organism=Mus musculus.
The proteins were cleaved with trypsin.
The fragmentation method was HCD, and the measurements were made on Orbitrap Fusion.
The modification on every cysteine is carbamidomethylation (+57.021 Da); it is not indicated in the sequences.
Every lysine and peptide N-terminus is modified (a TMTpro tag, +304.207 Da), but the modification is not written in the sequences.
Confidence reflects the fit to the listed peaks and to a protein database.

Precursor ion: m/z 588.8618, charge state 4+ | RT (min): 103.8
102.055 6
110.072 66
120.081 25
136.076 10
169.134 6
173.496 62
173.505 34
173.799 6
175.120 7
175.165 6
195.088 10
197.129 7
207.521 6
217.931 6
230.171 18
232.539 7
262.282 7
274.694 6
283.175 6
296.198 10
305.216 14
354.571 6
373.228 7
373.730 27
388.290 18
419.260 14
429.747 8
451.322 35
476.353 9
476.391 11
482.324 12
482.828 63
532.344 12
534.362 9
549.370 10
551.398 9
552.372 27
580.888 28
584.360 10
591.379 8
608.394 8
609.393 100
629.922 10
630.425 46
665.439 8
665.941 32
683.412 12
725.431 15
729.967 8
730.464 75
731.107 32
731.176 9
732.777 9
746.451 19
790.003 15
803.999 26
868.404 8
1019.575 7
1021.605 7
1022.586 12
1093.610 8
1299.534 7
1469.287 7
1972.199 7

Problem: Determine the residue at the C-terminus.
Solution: K = lysine.

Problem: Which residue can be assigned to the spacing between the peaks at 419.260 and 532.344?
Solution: Measured gap 113.084 versus residue mass 113.084: a match to leucine or isoleucine (L/I).

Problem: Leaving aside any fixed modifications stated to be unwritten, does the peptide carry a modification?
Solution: Negative.

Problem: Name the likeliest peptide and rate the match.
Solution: NLKPVVAEFHGTK [confident, 99%]

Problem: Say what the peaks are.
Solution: E immonium 102.06; H immonium 110.07; F immonium 120.08; internal-PV-CO 169.13; internal-HG 195.09; internal-PV 197.13; y3-H2O++ 296.20; cleaved tag 305.22; y4++ 373.73; b1 419.26; y1 451.32; b3++ 482.83; b2 532.34; y2-H2O 534.36; y2 552.37; b5++ 580.89; precursor-H2O++++ 584.36; y3-H2O 591.38; y3 609.39; b6++ 630.43; b7++ 665.94; b8++ 730.46; y4 746.45; b9++ 804.00; y7 1093.61

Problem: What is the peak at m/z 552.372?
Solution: Peak at m/z 552.372, assigned y2: the last 2 residues (TK), charge 1+.

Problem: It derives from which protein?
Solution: Serotransferrin (TF, Q29443, Bos taurus), residues 94 to 106.

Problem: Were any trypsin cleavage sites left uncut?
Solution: None.

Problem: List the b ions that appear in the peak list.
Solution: b1, b2, b3, b5, b6, b7, b8 and b9.